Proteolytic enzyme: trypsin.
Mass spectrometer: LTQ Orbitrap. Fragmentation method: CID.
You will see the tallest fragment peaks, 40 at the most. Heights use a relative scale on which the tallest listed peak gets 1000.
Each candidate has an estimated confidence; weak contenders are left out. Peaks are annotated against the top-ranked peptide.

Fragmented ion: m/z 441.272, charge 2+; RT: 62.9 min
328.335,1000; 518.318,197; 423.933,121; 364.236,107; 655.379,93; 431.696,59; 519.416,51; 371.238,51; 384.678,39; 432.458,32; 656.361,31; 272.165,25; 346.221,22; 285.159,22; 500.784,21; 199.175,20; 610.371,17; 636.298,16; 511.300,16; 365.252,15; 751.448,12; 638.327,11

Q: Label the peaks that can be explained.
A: y2 +PR (272.17) | y3 +V (371.24) | y4 +F (518.32) | y5 +H (655.38) | b3 +LIH (364.24) | b4 +F (511.30) | b5 +V (610.37) | y5-NH3 (638.33) | y6-NH3 (751.45) | b3-H2O (346.22) | a2 (199.18)

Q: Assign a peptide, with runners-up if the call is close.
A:
* LIHFVPR | 0.99

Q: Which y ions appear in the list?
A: y2, y3, y4 and y5.

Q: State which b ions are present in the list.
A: b3, b4 and b5.